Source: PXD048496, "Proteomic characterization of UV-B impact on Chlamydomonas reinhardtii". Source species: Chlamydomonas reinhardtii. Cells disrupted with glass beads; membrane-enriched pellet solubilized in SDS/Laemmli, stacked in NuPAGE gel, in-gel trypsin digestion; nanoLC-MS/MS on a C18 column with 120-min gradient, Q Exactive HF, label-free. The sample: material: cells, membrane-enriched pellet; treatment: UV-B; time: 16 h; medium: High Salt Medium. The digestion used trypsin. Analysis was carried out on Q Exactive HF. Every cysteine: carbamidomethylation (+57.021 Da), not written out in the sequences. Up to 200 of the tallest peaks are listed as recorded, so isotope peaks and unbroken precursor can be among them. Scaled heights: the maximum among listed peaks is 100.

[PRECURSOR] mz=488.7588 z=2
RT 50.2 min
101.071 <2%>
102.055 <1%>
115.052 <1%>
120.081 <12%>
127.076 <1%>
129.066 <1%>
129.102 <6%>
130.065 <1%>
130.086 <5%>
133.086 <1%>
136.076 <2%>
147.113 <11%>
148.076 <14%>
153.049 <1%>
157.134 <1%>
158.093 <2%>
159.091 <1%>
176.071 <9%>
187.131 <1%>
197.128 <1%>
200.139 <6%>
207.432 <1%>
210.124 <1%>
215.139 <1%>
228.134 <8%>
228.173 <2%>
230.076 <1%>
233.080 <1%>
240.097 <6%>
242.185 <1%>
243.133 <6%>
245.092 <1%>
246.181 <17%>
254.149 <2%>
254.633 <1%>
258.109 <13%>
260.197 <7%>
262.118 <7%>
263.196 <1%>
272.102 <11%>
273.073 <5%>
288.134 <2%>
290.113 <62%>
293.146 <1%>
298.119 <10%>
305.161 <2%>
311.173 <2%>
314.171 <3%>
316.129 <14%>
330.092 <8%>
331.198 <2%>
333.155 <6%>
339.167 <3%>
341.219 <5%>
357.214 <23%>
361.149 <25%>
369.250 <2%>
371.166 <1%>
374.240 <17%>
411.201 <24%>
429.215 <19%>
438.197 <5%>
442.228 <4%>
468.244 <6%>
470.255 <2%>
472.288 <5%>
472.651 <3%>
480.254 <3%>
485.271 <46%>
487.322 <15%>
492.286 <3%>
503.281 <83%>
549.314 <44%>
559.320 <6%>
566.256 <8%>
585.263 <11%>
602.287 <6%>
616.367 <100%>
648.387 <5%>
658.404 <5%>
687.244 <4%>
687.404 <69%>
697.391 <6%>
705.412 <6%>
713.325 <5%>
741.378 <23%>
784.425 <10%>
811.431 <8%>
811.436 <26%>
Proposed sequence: [Formyl]-FNALEQVK (85%)
PTMs: formylation on the N-terminus | Formula: C44H69N11O14 | Monoisotopic mass: 975.5025 Da | Mass error: +0.5 ppm | Bonds covered: 7 of 7 | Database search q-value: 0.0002 | Source protein: Cytochrome b559 subunit alpha (psbE, P48268) | Protein positions: 70-77 | Precursor neutral mass: 975.503 Da | Order not fixed by the main ion series: none
Assigned peaks: imm. Q = 101.071, imm. E = 102.055, imm. F = 120.081, y1-H2O = 129.102, y1-NH3 = 130.086, y1 = 147.113, a1 = 148.076, b1 = 176.071, internal-QV-CO = 200.139, internal-LE-CO = 215.139, internal-QV = 228.134, y2-H2O = 228.173, internal-EQ-H2O = 240.097, internal-LE = 243.133, y2 = 246.181, internal-EQ = 258.109, a2 = 262.118, b2-H2O = 272.102, b2 = 290.113, internal-ALE = 314.171, a3 = 333.155, y3-NH3 = 357.214, b3 = 361.149, y3 = 374.240, internal-ALEQ = 442.228, y4-H2O = 485.271, y4 = 503.281, b5-H2O = 585.263, y5 = 616.367, y6 = 687.404, b6-H2O = 713.325, y7-NH3 = 784.425